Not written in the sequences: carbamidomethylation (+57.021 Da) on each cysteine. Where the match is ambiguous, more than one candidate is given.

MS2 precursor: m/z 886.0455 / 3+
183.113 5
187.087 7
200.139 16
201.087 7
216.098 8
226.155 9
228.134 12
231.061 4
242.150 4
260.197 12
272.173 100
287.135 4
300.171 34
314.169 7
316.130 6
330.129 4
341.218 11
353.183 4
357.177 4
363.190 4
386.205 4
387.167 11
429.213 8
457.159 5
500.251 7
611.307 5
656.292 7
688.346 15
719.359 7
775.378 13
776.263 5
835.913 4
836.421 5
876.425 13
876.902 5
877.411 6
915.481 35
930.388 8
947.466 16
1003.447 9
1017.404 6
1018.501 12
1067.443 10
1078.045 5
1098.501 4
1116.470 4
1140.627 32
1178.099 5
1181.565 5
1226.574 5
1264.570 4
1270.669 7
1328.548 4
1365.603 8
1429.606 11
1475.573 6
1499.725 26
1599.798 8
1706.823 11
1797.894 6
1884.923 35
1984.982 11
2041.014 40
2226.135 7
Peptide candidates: {"ESEEADDLQVDDEYAATSGIMDPR": "90%"}
Elemental formula: C108H166N28O48S
Backbone bonds with an ion: 10 of 23
Protein's organism: Saccharomyces cerevisiae
Order taken from the database: E1-D7, L8-Q9, D11-E13, G19-D22, P23-R24
Fragment assignments: 272.173 = y2, 947.466 = y9, 688.346 = y6, 876.425 = y8, 775.378 = y7, 1018.501 = y10, 341.218 = internal-LQV, 1475.573 = b13, 1017.404 = b9, 776.263 = b7, 1181.565 = y11, 457.159 = b4-18, 357.177 = internal-DLQ, 330.129 = internal-EEA, 1116.470 = b10

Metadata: Taxonomy: Saccharomyces cerevisiae. Sample details: material: affinity pull-down eluate. Digestion: trypsin. Note that the instrument was Orbitrap Fusion Lumos. Peaks come from MaxQuant's processed lists, in which most multiply charged fragments are given as 1+.